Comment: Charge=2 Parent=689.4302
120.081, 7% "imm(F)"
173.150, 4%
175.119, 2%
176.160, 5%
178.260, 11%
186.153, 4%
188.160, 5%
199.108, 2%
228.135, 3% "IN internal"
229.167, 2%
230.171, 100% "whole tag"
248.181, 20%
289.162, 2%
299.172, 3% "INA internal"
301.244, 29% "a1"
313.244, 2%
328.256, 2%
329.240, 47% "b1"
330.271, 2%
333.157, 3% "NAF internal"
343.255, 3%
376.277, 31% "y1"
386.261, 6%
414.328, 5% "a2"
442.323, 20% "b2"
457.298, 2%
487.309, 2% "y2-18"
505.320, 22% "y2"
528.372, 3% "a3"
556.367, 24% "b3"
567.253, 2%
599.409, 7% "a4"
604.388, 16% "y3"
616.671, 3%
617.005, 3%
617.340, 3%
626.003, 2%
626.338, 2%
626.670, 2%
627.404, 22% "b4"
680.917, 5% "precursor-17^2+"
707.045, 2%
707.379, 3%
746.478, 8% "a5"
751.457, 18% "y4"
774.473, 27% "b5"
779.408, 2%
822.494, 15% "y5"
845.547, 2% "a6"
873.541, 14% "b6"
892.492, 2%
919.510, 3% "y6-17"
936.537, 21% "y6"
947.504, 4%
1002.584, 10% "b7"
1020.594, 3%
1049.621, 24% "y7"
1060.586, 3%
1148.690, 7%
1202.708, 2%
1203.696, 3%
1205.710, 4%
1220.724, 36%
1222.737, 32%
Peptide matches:
- (tmt)-VINAFVEK(tmt), probability 99%
Theoretical neutral mass: 1376.8433 Da
Error: +1.8 ppm
Intensity explained: 72%
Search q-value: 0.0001
Organism: Cricetulus griseus

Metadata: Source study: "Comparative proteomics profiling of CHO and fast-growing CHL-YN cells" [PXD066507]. Derived from Cricetulus griseus. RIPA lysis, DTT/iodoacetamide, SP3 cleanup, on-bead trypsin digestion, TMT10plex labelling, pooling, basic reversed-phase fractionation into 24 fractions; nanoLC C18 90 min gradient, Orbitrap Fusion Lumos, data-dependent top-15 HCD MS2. Sample details: tmt channels: CHO-K1-IgG cells, CHL-YN-IgG cells, lung tissue (triplicates); fraction: 24. Digestion: trypsin. Run on Orbitrap Fusion Lumos, fragmented with HCD.